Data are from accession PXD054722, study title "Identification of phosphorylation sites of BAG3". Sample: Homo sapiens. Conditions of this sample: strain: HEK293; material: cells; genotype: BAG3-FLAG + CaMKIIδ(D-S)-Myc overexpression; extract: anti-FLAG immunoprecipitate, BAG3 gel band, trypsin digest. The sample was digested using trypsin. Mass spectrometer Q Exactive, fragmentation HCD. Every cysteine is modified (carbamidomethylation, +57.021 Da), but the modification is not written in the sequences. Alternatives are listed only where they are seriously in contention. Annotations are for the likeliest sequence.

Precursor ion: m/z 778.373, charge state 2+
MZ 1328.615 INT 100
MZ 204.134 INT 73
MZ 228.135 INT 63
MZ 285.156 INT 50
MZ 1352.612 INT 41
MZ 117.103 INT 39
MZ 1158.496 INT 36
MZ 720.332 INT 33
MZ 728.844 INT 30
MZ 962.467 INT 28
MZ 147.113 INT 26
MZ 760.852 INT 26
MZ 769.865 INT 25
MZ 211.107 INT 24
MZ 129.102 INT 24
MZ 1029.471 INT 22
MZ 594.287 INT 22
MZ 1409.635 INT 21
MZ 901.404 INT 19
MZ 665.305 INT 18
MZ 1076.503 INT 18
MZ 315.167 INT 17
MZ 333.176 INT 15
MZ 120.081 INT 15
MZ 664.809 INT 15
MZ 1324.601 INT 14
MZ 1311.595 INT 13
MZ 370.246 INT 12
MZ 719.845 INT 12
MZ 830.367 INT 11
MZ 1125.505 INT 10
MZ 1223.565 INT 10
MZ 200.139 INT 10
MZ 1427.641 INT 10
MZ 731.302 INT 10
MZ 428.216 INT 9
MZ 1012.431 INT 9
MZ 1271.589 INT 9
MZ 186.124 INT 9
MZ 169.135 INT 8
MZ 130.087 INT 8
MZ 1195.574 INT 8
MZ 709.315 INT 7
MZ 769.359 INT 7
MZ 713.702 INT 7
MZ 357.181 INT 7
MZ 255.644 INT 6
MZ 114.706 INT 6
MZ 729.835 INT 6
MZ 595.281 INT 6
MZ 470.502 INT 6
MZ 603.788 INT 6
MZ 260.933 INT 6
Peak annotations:
120.081 imm(F)
129.102 y1-H2O
130.087 y1-NH3
147.113 y1
186.124 y2-H2O
200.139 a2
204.134 y2
211.107 b2-NH3
228.135 b2
285.156 b3
315.167 y3-H2O
333.176 y3
428.216 QGLE internal
594.287 y5
664.809 y12^2+
665.305 y12^2+ M+1
720.332 y13-NH3^2+
728.844 y13^2+
731.302 y6
769.359 precursor-H2O^2+
769.865 precursor-NH3^2+
830.367 y7
901.404 y8
962.467 b9
1012.431 y9-NH3
1029.471 y9
1076.503 b10
1158.496 y10
1195.574 a11
1223.565 b11
1271.589 y11
1311.595 y12-NH3
1328.615 y12
1352.612 b12
1409.635 b13
Candidate: VQGLEQAVDNFEGK plus a sodium ion in place of a proton (+21.982 Da), site not determined, 0.90
Species: Homo sapiens